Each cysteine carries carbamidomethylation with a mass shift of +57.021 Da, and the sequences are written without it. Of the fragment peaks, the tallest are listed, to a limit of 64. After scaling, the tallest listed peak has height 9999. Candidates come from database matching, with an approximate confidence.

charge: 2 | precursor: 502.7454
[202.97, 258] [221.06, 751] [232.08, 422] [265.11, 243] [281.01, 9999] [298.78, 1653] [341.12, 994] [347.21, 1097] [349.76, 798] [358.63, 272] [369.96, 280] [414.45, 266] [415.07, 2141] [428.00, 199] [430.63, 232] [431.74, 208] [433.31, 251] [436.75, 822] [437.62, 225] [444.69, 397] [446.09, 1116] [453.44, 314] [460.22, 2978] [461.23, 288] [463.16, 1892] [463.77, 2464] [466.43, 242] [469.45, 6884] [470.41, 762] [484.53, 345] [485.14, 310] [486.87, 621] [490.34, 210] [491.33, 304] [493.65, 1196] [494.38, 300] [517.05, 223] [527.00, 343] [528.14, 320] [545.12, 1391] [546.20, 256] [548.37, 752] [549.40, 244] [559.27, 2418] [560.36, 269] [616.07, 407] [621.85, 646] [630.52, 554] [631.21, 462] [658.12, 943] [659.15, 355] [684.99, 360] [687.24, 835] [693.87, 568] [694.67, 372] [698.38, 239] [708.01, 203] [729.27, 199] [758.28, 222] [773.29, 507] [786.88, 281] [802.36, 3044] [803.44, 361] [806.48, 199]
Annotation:
| m/z | ion |
|---|---|
| 232.08 | y2 |
| 347.21 | y3 |
| 460.22 | y4 |
| 559.27 | y5 |
| 687.24 | y7 |
| 802.36 | y8 |
| 202.97 | b2 |
| 446.09 | b5 |
| 545.12 | b6 |
| 658.12 | b7 |
| 773.29 | b8 |
| 428.00 | b5-H2O |
| 493.65 | parent-H2O++ |
| 461.23 | y4 iso1 |
| 546.20 | b6 iso1 |
| 560.36 | y5 iso1 |
| 659.15 | b7 iso1 |
| 803.44 | y8 iso1 |
First choice: AMDGAVLDGR (99%)
PTMs: none | Molecular formula: C40H69N13O15S | Calculated mass: 1003.4757 Da | Mass error: +0.6 ppm | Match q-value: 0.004 | Measured neutral mass: 1003.476 Da | Specificity: one end was not made by the enzyme | Stretches of unproven order: A1-M2, G4-A5, G9-R10

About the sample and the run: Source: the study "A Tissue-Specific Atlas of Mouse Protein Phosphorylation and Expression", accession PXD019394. Organism of origin: Mus musculus. Experimental condition: run type: fraction series; material: testis; extract: phosphopeptides, SCX-IMAC enrichment; fraction: 6. The enzyme used for digestion was trypsin. The instrument in this experiment was LTQ Orbitrap; ions were fragmented by CID. MS2 resolution: low (0.5 m/z tolerance).